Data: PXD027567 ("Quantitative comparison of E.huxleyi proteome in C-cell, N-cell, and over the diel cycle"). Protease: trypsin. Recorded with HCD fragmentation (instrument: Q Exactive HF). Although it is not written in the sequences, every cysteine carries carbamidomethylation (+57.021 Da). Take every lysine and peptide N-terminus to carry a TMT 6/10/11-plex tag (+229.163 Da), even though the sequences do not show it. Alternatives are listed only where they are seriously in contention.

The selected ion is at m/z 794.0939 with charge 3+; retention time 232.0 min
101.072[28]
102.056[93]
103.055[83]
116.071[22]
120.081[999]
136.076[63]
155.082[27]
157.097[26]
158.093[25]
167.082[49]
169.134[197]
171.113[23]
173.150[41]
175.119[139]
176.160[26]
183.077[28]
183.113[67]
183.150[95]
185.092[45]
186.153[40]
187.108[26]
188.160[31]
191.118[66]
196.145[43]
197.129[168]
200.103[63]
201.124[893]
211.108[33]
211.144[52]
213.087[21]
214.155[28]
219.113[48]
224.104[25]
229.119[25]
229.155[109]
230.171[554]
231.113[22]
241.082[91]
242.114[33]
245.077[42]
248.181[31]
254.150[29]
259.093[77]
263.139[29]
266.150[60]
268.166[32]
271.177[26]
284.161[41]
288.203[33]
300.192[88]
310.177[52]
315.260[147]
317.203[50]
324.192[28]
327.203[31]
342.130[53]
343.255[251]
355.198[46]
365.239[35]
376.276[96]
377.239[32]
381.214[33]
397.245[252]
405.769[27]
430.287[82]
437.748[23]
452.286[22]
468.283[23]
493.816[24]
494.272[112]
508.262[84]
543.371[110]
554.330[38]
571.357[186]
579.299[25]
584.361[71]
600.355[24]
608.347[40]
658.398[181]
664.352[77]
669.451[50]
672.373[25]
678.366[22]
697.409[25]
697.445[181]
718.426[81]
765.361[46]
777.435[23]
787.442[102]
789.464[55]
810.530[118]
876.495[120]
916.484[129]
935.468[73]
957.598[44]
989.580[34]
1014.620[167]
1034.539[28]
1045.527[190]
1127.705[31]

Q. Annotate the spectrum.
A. 175.119 (y1+ +R); 288.203 (y2+ +L); 571.357 (y5+ +PSV); 718.426 (y6+ +F); 789.464 (y7+ +A); 876.495 (y8+ +S); 989.580 (y9+ +I); 317.203 (b1+ +S); 430.287 (b2+ +L); 543.371 (b3+ +L); 658.398 (b4+ +D); 787.442 (b5+ +E); 916.484 (b6+ +E); 1045.527 (b7+ +E); 158.093 (y1-NH3+); 271.177 (y2-NH3+); 554.330 (y5-NH3+); 266.150 (int(PSV-H2O)); 284.161 (int(PSV)); 300.192 (int(SVL)); 397.245 (int(PSVL)); 101.072 (immonium Q); 102.056 (immonium E); 120.081 (immonium F); 230.171 (whole tag)

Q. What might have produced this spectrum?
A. SLLDEEEFAQISAFPSVLR
Certainty: very high, 99%

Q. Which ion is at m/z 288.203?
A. Peak at m/z 288.203, assigned y2+: the last 2 residues (LR), charge 1+.

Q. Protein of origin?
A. Uncharacterized protein (EHUX00137_LOCUS8846, A0A7S3W594), residues 186 to 204 (shared; other genes: 1).

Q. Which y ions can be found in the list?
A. y1, y2, y5, y6, y7, y8 and y9.